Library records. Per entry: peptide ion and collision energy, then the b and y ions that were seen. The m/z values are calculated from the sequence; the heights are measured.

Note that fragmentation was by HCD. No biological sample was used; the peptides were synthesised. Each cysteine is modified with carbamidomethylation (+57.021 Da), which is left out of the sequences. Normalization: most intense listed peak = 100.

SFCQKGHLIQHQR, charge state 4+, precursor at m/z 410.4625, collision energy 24
  175.119; 4.00 <y1>
  220.622; 2.00 <y3++>
  235.108; 8.00 <b2>
  303.178; 7.00 <y2>
  311.179; 2.00 <y7+++>
  330.186; 1.00 <y8+++>
  341.193; 4.00 <y5++>
  397.735; 6.00 <y6++>
  415.571; 2.00 <y10+++>
  423.190; 1.00 <b7++>
  440.236; 8.00 <y3>
  466.265; 3.00 <y7++>
  468.914; 100.00 <y11+++>
  479.732; 2.00 <b8++>
  494.775; 6.00 <y8++>
  517.937; 24.00 <y12+++>
  536.274; 2.00 <b9++>
  558.823; 8.00 <y9++>
  568.295; 16.00 <y4>
  622.852; 4.00 <y10++>
  681.379; 8.00 <y5>
  702.867; 2.00 <y11++>
  794.463; 2.00 <y6>

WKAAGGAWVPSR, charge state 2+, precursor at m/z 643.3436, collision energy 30
  175.119; 2.00 <y1>
  315.182; 17.00 <b2>
  359.204; 18.99 <y3>
  386.219; 13.00 <b3>
  457.256; 5.00 <b4>
  458.272; 6.00 <y4>
  514.277; 2.00 <b5>
  550.304; 23.00 <y11++>
  642.336; 2.00 <b7>
  644.352; 8.00 <y5>
  715.389; 4.00 <y6>
  772.410; 8.00 <y7>
  828.415; 1.00 <b8>
  829.432; 29.00 <y8>
  900.469; 34.01 <y9>
  927.484; 5.00 <b9>
  971.506; 100.00 <y10>
  1099.601; 3.00 <y11>

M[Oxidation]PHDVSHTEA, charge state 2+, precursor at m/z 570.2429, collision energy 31
  219.098; 4.00 <y2>
  245.095; 15.00 <b2>
  320.145; 9.00 <y3>
  382.154; 3.00 <b3>
  410.674; 16.00 <b7++>
  448.199; 100.00 <y8++>
  457.204; 4.00 <y4>
  461.198; 18.01 <b8++>
  496.725; 4.00 <y9++>
  525.719; 11.00 <b9++>
  544.236; 4.00 <y5>
  643.305; 3.00 <y6>
  683.282; 5.00 <b6>
  758.332; 8.00 <y7>
  820.341; 3.00 <b7>
  895.390; 15.00 <y8>

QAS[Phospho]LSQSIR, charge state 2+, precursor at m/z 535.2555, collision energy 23
  175.119; 22.00 <y1>
  200.103; 14.00 <b2>
  288.203; 11.00 <y2>
  367.101; 5.00 <b3>
  375.235; 40.99 <y3>
  435.708; 3.00 <y7++>
  503.294; 39.99 <y4>
  590.326; 100.00 <y5>
  703.410; 12.00 <y6>
  782.308; 2.00 <b7>
  870.408; 24.00 <y7>
  941.445; 5.00 <y8>

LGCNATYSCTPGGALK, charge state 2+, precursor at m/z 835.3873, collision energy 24
  147.113; 7.00 <y1>
  171.113; 3.00 <b2>
  260.197; 8.00 <y2>
  331.143; 17.00 <b3>
  331.234; 3.00 <y3>
  388.255; 2.00 <y4>
  445.186; 9.00 <b4>
  445.277; 3.00 <y5>
  516.224; 23.00 <b5>
  542.330; 56.01 <y6>
  613.298; 2.00 <y12++>
  617.271; 11.00 <b6>
  643.377; 14.00 <y7>
  670.319; 2.00 <y13++>
  750.334; 100.00 <y14++>
  778.845; 8.00 <y15++>
  780.334; 15.00 <b7>
  803.408; 23.00 <y8>
  867.367; 3.00 <b8>
  890.440; 77.98 <y9>
  1027.397; 2.00 <b9>
  1053.503; 64.99 <y10>
  1128.445; 7.00 <b10>
  1154.551; 79.98 <y11>
  1225.588; 21.00 <y12>
  1339.631; 20.00 <y13>
  1410.578; 4.00 <b14>
  1499.662; 2.00 <y14>
  1523.662; 4.00 <b15>
  1556.683; 2.00 <y15>

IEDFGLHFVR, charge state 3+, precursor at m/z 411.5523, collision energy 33
  175.119; 37.99 <y1>
  243.134; 10.00 <b2>
  274.187; 21.00 <y2>
  279.661; 75.00 <y4++>
  336.203; 12.00 <y5++>
  358.161; 2.00 <b3>
  364.714; 35.01 <y6++>
  421.256; 75.98 <y3>
  438.248; 48.00 <y7++>
  495.761; 16.00 <y8++>
  558.315; 100.00 <y4>
  560.283; 7.00 <y9++>
  562.251; 2.00 <b5>
  671.399; 17.00 <y5>
  675.335; 1.00 <b6>
  728.420; 64.99 <y6>
  875.489; 14.00 <y7>
  990.516; 4.00 <y8>

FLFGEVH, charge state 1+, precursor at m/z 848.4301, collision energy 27
  156.077; 97.02 <y1>
  255.145; 100.00 <y2>
  261.160; 26.00 <b2>
  384.188; 21.00 <y3>
  441.209; 54.00 <y4>
  465.250; 22.00 <b4>
  588.278; 81.98 <y5>
  594.292; 91.02 <b5>
  693.361; 64.01 <b6>
  701.362; 13.00 <y6>

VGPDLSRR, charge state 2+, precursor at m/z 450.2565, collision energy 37
  157.097; 8.00 <b2>
  175.119; 46.00 <y1>
  266.172; 81.98 <y4++>
  323.685; 5.00 <y5++>
  331.220; 2.00 <y2>
  363.201; 2.00 <b7++>
  369.177; 3.00 <b4>
  372.212; 54.00 <y6++>
  400.722; 100.00 <y7++>
  418.252; 7.00 <y3>
  531.336; 9.00 <y4>
  646.363; 4.00 <y5>
  725.394; 6.00 <b7>
  743.416; 17.00 <y6>
  800.437; 6.00 <y7>

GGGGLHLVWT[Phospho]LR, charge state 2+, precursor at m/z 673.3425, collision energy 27
  175.119; 39.99 <y1>
  229.093; 10.00 <b4>
  288.203; 100.00 <y2>
  342.177; 11.00 <b5>
  479.236; 62.01 <b6>
  502.758; 20.00 <y7++>
  592.320; 60.99 <b7>
  616.321; 13.00 <y10++>
  655.296; 33.01 <y4>
  691.389; 64.99 <b8>
  754.365; 32.01 <y5>
  867.449; 28.00 <y6>
  877.468; 23.00 <b9>
  1004.508; 26.00 <y7>

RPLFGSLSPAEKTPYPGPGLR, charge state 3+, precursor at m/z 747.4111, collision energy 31
  175.119; 5.00 <y1>
  298.679; 4.00 <y6++>
  380.211; 1.00 <y7++>
  428.737; 3.00 <y8++>
  429.745; 3.00 <b8++>
  442.277; 2.00 <y4>
  478.272; 2.00 <b9++>
  479.261; 3.00 <y9++>
  499.299; 3.00 <y5>
  543.309; 2.00 <y10++>
  578.311; 2.00 <b11++>
  596.352; 36.01 <y6>
  642.359; 2.00 <b12++>
  658.367; 4.00 <b6>
  691.875; 3.00 <y13++>
  692.883; 28.00 <b13++>
  735.391; 1.00 <y14++>
  741.409; 7.00 <b14++>
  759.415; 6.00 <y7>
  771.451; 7.00 <b7>
  791.933; 2.00 <y15++>
  856.468; 100.00 <y8>
  858.483; 33.01 <b8>
  957.515; 28.00 <y9>
  1026.573; 12.00 <b10>
  1042.562; 1.00 <y20++>
  1085.610; 6.00 <y10>
  1155.616; 27.00 <b11>
  1214.653; 3.00 <y11>
  1283.711; 8.00 <b12>
  1285.690; 2.00 <y12>
  1382.743; 1.00 <y13>
  1384.758; 3.00 <b13>